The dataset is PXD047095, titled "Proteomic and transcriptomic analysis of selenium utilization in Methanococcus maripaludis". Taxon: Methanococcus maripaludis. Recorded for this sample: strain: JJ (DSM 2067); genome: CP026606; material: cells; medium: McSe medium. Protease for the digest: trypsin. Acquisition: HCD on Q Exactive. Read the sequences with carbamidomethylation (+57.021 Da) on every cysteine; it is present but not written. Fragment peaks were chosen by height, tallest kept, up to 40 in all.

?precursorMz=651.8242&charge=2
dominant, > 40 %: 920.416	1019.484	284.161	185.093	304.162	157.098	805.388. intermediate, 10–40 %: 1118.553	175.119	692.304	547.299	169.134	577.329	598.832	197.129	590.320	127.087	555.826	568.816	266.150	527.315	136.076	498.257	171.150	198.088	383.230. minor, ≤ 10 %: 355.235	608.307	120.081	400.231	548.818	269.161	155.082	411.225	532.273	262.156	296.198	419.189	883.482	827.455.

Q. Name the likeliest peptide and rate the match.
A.
- SPVVDLCLDER | 99%

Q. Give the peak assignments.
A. y7 (920.416), y8 (1019.484), b3 (284.161), b2 (185.093), y2 (304.162), a2 (157.098), y6 (805.388), y9 (1118.553), y1 (175.119), y5 (692.304), int(PV-CO) (169.134), int(PV) (197.129), b3-H2O (266.150), b5 (498.257), b4 (383.230), a4 (355.235), y10 2+ (608.307), int(PVVD) (411.225), y4 (532.273), int(PVV) (296.198), y3 (419.189)

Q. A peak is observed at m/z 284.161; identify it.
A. The ion b3 accounts for m/z 284.161: the first 3 residues (SPV), charge 1+.

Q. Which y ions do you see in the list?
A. y1, y2, y3, y4, y5, y6, y7, y8, y9 and y10.

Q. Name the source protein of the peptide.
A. F420-dependent methylenetetrahydromethanopterin dehydrogenase (mtd, Q6M099), residues 16 to 26.